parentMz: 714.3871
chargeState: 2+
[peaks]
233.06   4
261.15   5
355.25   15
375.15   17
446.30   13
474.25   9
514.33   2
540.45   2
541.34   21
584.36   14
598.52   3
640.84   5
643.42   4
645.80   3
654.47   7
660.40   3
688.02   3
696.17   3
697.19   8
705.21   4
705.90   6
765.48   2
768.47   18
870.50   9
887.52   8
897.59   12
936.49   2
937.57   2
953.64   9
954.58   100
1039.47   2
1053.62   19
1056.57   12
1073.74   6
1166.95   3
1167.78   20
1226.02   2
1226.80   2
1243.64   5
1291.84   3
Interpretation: FLNVGENLWGLR[Label:13C(6)15N(4)]
ID confidence: very strong
Modified residues: a heavy SILAC label on R12 | Calculated monoisotopic mass: 1426.7597 Da | Share of listed intensity explained: 86% | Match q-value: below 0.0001 | Measured neutral mass: 1426.760 Da
Explained peaks:
ion	m/z
y3	355.25
y4	541.34
y5	654.47
y6	768.47
y7	897.59
y8	954.58
y9	1053.62
y10	1167.78
y10^2	584.36
y11^2	640.84
b2	261.15
b3	375.15
b4	474.25
b6	660.40
b8	887.52
b9	1073.74
b11	1243.64
y8-18	936.49
y8-17	937.57
b5-17	514.33
b6-17	643.42
b8-17	870.50
b9-17	1056.57
b11-17	1226.80
a2	233.06
a4	446.30

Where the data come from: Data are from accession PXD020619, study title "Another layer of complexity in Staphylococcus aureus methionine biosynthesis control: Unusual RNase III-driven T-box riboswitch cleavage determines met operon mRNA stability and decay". The sample material stems from Staphylococcus aureus subsp. aureus str. Newman. Sample conditions: strain: Newman; material: cells; medium: chemically defined medium without methionine; treatment: methionine addition after methionine deprivation; dose: 10 mM methionine. Proteins were subjected to digestion with trypsin. Fragment m/z values are accurate only to about 0.5.